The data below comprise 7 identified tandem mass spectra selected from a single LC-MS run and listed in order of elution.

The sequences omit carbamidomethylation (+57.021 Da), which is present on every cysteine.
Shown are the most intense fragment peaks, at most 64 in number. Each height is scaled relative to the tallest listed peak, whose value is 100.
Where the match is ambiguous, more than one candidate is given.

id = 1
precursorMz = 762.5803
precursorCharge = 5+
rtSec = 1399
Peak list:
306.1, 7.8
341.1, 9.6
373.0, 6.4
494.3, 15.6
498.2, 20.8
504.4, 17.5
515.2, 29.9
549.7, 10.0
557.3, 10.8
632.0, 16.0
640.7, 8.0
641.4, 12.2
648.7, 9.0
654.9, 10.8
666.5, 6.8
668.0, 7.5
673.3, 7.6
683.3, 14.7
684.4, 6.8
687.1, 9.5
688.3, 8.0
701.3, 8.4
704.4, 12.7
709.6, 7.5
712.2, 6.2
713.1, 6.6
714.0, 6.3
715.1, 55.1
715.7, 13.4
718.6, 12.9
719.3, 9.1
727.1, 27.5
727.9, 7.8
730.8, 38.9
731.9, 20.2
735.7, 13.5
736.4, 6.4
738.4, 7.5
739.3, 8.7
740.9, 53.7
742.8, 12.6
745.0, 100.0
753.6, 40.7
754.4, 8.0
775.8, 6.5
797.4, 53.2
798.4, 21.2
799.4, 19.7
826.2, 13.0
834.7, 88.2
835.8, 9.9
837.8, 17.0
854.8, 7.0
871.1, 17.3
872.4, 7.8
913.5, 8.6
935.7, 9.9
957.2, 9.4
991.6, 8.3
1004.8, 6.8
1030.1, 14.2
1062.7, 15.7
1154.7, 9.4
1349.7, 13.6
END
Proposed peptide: WPSGERPARPGRPASAPQGADPGRGESTADGGPAPATAR
Certainty: 90%
Intensity explained: 30% | Cleavages seen: 6 of 38 | Stretches of unproven order: W1-E5, R6-S15, A16-D21, P22-D30, P33-A34, P35-R39
Labelled peaks: 515.2 y5, 683.3 y7, 797.4 y9, 834.7 y18++, 736.4 y24+++, 557.3 b5, 715.1 b21+++, 498.2 y5-NH3, 1062.7 b21-H2O++, 684.4 y7 M+1, 798.4 y9 M+1

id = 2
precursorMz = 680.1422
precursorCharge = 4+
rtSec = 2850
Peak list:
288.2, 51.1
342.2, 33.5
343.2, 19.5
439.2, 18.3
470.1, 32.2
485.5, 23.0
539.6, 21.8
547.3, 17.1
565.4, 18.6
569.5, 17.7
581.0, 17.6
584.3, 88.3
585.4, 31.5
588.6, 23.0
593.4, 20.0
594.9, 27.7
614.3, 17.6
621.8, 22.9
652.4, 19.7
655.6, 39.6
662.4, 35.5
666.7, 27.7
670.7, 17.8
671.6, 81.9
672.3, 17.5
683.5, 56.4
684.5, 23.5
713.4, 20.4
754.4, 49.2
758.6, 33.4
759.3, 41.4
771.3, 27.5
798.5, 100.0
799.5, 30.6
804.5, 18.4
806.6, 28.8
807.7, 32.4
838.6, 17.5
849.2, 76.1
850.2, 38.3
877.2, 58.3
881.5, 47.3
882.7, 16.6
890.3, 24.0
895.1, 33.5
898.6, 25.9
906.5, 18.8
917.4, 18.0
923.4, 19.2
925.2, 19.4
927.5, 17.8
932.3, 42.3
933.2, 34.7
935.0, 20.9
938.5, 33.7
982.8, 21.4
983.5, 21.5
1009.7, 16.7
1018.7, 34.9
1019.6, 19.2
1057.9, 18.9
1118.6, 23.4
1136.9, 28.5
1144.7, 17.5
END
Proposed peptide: RLGASVVATTM[+15.9949]VPHVIASIPDKTLPK
Certainty: 90%
Intensity explained: 32% | Cleavages seen: 8 of 25 | Stretches of unproven order: R1-S5, M11-V12, P13-I19, P20-K26
Labelled peaks: 798.5 y7, 758.6 y14++, 881.5 y16++, 932.3 y17++, 982.8 y18++, 655.6 y18+++, 485.5 b5, 584.3 b6, 683.5 b7, 342.2 b7++, 754.4 b8 or b22+++, 585.4 b6 M+1, 684.5 b7 M+1, 799.5 y7 M+1

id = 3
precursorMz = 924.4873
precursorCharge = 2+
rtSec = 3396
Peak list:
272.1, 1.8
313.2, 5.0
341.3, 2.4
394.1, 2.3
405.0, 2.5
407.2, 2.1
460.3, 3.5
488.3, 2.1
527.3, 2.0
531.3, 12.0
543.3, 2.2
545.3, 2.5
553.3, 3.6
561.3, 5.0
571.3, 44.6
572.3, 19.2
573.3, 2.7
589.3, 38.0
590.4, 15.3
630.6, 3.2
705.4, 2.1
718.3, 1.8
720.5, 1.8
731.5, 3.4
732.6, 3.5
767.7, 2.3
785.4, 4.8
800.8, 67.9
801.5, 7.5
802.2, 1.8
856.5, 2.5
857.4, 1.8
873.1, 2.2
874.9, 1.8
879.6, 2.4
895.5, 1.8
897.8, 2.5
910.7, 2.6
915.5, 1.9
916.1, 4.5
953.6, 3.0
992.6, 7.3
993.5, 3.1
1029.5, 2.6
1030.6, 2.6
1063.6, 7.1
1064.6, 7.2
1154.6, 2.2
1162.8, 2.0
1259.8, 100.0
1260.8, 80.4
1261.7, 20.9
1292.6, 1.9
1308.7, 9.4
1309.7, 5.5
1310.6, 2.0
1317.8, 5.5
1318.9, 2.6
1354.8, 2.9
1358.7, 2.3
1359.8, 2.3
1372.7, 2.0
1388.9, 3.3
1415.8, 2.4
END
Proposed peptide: FTPSGVPVANFTVASTPR
Certainty: 99%
Intensity explained: 76% | Cleavages seen: 10 of 17 | Stretches of unproven order: F1-T2, P3-S4, N10-F11, T12-V13, S15-R18
Labelled peaks: 460.3 y4, 531.3 y5, 731.5 y7, 992.6 y9, 1063.6 y10, 1162.8 y11, 1259.8 y12, 1358.7 y13, 1415.8 y14, 800.8 y16++, 589.3 b6, 785.4 b8, 856.5 b9, 1317.8 b13, 1388.9 b14, 571.3 b6-H2O, 953.6 b10-NH3, 561.3 a6, 572.3 b6-H2O M+1, 590.4 b6 M+1, 993.5 y9 M+1, 1260.8 y12 M+1, 1318.9 b13 M+1, 1359.8 y13 M+1

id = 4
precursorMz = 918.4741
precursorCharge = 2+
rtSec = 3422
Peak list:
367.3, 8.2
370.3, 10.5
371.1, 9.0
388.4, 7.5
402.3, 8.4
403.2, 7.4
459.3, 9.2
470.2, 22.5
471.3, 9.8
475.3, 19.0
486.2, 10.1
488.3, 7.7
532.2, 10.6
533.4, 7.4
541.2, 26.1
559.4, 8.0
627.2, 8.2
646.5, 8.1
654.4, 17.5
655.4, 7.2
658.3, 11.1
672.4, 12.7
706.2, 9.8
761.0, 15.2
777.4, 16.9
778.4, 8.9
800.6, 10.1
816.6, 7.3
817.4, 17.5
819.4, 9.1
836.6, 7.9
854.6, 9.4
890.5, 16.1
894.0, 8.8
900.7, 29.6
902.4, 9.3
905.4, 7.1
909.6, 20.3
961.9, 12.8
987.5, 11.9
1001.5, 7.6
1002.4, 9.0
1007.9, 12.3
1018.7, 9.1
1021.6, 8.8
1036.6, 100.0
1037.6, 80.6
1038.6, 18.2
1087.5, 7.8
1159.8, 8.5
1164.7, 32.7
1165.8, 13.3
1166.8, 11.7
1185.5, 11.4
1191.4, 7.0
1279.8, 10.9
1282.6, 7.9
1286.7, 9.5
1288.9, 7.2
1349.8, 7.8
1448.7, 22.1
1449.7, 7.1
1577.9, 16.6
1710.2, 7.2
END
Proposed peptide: SVEGDALKPYMWAQLK
Certainty: 99%
Intensity explained: 51% | Cleavages seen: 8 of 15 | Stretches of unproven order: S1-E3, G4-D5, P9-M11, Q14-K16
Labelled peaks: 388.4 y3, 459.3 y4, 1036.6 y8, 1164.7 y9, 761.0 y13++, 488.3 b5, 559.4 b6, 672.4 b7, 800.6 b8, 1191.4 b11, 1448.7 b13, 370.3 y3-H2O, 816.6 y14-H2O++, 470.2 b5-H2O, 541.2 b6-H2O, 654.4 b7-H2O, 1349.8 a12, 909.6 precursor-H2O++, 471.3 b5-H2O M+1, 655.4 b7-H2O M+1, 1037.6 y8 M+1, 1165.8 y9 M+1, 1449.7 b13 M+1

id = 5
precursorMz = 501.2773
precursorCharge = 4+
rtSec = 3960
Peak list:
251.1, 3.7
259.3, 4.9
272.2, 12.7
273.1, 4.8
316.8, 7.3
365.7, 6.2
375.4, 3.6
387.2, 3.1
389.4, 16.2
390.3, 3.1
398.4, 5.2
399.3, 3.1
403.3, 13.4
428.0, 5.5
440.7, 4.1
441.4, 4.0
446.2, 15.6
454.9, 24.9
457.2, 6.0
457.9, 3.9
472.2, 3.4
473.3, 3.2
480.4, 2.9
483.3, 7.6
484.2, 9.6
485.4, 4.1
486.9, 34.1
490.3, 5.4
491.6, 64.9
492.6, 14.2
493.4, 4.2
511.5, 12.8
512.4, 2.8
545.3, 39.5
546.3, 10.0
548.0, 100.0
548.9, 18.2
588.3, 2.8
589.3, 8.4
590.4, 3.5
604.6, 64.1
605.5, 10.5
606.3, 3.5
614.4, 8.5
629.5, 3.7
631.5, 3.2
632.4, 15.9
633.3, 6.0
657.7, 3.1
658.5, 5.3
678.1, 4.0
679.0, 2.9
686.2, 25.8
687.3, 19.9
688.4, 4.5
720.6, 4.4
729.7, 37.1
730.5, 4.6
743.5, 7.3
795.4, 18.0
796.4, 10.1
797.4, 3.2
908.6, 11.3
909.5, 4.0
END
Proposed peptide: KESTVSYLIGHVVEEALK
Certainty: 90%
Intensity explained: 67% | Cleavages seen: 7 of 17 | Stretches of unproven order: K1-T4, G10-V13, E14-K18
Labelled peaks: 589.3 y5, 491.6 y9++, 548.0 y10++, 604.6 y11++, 403.3 y11+++, 686.2 y12++, 729.7 y13++, 486.9 y13+++, 446.2 b4, 545.3 b5, 632.4 b6, 795.4 b7, 908.6 b8, 454.9 b8++, 511.5 b9++, 614.4 b6-H2O, 546.3 b5 M+1, 590.4 y5 M+1, 633.3 b6 M+1, 796.4 b7 M+1, 909.5 b8 M+1

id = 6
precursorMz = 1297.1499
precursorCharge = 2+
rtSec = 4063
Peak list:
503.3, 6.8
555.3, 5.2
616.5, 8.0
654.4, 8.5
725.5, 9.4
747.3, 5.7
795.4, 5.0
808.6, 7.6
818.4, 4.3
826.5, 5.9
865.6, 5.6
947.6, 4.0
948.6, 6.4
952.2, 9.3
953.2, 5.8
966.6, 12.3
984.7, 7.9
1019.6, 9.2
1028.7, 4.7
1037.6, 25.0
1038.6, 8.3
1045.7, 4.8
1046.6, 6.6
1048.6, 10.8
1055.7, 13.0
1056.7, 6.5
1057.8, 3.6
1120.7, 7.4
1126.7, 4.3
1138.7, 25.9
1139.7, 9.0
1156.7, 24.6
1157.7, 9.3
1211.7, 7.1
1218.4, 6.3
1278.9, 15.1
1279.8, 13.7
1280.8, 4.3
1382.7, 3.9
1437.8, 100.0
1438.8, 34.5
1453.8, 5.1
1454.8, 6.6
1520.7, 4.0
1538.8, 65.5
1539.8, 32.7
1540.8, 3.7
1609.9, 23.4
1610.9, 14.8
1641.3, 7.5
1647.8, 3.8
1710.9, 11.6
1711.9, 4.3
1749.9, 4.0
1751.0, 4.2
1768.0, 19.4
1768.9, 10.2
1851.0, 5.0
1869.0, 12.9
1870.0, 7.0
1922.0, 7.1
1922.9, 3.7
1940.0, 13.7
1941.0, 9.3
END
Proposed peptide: AAGELLVATGTATPEYTEAMIDNVR
Certainty: 99%
Intensity explained: 80% | Cleavages seen: 14 of 24 | Stretches of unproven order: A1-L6, P14-E15, A19-M20, D22-R25
Labelled peaks: 503.3 y4, 616.5 y5, 818.4 y7, 947.6 y8, 1048.6 y9, 1211.7 y10, 1437.8 y12, 1538.8 y13, 1609.9 y14, 1710.9 y15, 1768.0 y16, 1869.0 y17, 1940.0 y18, 555.3 b6, 654.4 b7, 725.5 b8, 826.5 b9, 984.7 b11, 1055.7 b12, 1156.7 b13, 1520.7 y13-H2O, 1749.9 y16-H2O, 1851.0 y17-H2O, 1922.0 y18-H2O, 808.6 b9-H2O, 865.6 b10-H2O, 966.6 b11-H2O, 1037.6 b12-H2O, 1138.7 b13-H2O, 1038.6 b12-H2O M+1, 1056.7 b12 M+1, 1139.7 b13-H2O M+1, 1157.7 b13 M+1, 1438.8 y12 M+1, 1539.8 y13 M+1, 1610.9 y14 M+1, 1711.9 y15 M+1, 1768.9 y16 M+1, 1870.0 y17 M+1, 1941.0 y18 M+1

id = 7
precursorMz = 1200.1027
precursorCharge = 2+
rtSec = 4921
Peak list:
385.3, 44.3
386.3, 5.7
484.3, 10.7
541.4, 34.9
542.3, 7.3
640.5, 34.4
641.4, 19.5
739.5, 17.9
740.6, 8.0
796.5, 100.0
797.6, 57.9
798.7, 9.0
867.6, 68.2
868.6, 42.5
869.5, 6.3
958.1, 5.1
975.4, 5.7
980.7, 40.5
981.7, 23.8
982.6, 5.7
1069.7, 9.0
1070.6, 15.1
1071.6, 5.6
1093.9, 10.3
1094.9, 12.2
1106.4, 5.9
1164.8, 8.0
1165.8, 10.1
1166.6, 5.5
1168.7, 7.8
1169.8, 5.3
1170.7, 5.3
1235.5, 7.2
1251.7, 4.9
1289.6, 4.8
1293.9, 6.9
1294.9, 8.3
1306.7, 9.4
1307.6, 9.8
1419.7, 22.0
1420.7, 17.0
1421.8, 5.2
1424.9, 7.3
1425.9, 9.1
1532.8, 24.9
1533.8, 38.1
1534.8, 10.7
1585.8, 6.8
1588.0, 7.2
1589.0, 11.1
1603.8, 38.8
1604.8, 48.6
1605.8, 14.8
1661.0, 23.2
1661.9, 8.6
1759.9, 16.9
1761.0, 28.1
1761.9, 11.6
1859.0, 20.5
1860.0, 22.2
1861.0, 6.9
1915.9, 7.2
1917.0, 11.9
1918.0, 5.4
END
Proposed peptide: DEAYGFEYMEALLAGVVGVLPR
Certainty: 99%
Intensity explained: 66% | Cleavages seen: 13 of 21 | Stretches of unproven order: D1-E7, L20-R22
Labelled peaks: 385.3 y3, 484.3 y4, 541.4 y5, 640.5 y6, 739.5 y7, 796.5 y8, 867.6 y9, 980.7 y10, 1093.9 y11, 1164.8 y12, 1293.9 y13, 1424.9 y14, 1588.0 y15, 975.4 b8, 1106.4 b9, 1235.5 b10, 1306.7 b11, 1419.7 b12, 1532.8 b13, 1603.8 b14, 1759.9 b16, 1859.0 b17, 1915.9 b18, 1289.6 b11-NH3, 1585.8 b14-H2O, 386.3 y3 M+1, 542.3 y5 M+1, 740.6 y7 M+1, 797.6 y8 M+1, 868.6 y9 M+1, 981.7 y10 M+1, 1420.7 b12 M+1, 1860.0 b17 M+1

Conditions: The sample is from Cutibacterium granulosum DSM 20700. The peptides result from digestion with trypsin. Precursors were fragmented using CID; instrument: Orbitrap Fusion Lumos. Fragment tolerance: 0.5 m/z.